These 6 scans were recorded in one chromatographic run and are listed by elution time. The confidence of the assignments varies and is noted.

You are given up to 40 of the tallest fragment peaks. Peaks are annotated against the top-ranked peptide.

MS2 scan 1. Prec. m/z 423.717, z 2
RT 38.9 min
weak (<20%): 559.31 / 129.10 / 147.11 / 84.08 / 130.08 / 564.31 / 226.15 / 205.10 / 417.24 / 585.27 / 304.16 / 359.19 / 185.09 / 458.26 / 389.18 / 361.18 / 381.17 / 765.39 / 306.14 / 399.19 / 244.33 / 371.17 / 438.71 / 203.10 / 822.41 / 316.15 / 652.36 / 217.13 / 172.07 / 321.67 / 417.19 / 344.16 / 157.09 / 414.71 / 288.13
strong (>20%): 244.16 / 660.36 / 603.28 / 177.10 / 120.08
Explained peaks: no assignments
Interpretation: not identified
Observed mass: 845.419 Da

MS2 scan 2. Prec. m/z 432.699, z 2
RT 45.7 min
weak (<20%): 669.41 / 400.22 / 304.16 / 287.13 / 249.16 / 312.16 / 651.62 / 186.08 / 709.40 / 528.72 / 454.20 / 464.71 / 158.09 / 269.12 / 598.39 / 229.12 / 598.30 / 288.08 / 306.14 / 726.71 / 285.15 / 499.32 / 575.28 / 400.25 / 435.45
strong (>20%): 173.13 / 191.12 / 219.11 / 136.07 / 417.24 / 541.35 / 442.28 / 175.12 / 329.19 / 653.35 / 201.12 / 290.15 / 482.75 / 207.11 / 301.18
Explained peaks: no assignments
Interpretation: unidentified
Observed mass: 863.383 Da

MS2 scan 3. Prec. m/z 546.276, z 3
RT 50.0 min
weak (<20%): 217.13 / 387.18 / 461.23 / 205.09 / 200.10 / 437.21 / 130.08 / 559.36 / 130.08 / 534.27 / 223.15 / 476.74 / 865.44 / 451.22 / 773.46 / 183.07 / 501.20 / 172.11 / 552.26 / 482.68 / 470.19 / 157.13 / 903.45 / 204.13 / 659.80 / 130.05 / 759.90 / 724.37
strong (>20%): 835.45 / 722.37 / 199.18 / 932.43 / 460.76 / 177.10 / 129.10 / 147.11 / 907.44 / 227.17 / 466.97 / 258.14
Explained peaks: no assignments
Interpretation: unassigned
Observed mass: 1635.806 Da

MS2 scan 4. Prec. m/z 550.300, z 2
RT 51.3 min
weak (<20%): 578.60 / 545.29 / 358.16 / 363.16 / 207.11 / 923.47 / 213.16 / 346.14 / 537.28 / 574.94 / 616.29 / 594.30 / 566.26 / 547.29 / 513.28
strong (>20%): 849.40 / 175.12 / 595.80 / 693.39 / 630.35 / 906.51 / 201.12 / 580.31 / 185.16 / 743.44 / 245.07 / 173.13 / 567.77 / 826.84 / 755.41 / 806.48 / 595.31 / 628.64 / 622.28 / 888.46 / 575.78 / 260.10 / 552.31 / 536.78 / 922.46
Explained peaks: no assignments
Interpretation: no peptide assigned
Observed mass: 1098.585 Da

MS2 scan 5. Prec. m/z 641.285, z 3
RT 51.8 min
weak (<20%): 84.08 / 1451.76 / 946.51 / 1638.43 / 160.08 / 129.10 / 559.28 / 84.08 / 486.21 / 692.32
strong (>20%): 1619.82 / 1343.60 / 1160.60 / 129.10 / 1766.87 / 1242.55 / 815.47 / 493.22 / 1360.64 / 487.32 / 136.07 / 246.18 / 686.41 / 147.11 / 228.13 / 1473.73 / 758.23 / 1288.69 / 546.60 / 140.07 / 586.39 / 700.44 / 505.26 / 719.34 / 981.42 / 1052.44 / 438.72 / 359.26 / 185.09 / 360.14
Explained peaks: y1 +K 147.11 | b8 1052.44 | Y immonium 136.07
Interpretation: NDENFREFISDYNMK
P(correct): 50%
Observed mass: 1920.833 Da

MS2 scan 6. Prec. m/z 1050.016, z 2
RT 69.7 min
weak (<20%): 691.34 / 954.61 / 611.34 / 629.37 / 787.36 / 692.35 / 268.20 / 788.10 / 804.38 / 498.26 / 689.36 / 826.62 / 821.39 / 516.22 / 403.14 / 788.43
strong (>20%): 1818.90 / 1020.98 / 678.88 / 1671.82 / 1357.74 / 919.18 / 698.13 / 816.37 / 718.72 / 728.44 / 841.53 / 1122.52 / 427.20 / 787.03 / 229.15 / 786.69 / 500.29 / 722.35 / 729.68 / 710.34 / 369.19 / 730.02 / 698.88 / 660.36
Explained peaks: no assignments
Interpretation: not identified
Observed mass: 2098.017 Da

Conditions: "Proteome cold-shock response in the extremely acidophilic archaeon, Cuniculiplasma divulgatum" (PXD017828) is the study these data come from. The sample under study is from Cuniculiplasma divulgatum. Experimental condition: strain: S5 (JCM 30642T); material: cells; medium: modified DSMZ medium 88. The peptides result from digestion with trypsin.